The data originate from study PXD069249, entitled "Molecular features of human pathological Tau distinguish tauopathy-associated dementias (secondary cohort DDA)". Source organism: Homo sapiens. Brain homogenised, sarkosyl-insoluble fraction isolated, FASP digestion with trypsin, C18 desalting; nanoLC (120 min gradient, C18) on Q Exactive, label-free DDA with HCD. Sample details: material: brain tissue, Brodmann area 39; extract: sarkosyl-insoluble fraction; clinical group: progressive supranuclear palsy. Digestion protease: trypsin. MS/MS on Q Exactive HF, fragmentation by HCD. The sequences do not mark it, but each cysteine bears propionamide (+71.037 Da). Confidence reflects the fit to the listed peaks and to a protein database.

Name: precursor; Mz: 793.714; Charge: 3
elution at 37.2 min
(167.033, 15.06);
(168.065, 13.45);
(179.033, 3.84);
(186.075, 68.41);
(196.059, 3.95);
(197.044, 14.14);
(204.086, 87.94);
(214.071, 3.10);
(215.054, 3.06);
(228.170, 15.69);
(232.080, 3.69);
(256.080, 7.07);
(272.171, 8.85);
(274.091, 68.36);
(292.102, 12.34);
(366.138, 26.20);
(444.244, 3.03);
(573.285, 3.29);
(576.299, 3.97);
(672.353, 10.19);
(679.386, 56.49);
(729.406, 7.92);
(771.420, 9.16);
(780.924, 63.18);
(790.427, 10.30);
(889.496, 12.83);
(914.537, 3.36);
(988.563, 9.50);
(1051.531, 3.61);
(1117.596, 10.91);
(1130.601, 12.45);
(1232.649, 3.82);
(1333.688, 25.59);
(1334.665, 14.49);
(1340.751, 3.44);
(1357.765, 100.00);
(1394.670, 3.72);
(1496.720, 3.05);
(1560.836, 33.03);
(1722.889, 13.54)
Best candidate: VKTDEVVTLTPR + O-linked sugar of composition HexNAc2Hex2NeuAc1 (+1021.360 Da) (site open)
Confidence in the match: probable, 90%
Measured neutral mass: 2378.120 Da
Peaks accounted for: 272.171 is y(2), 1130.601 is y(10), 228.170 is b(2), 444.244 is b(4), 573.285 is b(5), 672.353 is b(6), 771.420 is b(7), 168.065 is HexNAc-2H2O, 186.075 is HexNAc-H2O, 204.086 is HexNAc, 274.091 is NeuAc-H2O, 292.102 is NeuAc, 366.138 is HexHexNAc, 679.386 is Y0(2+), 780.924 is Y1(2+), 1357.765 is Y0, 1560.836 is Y1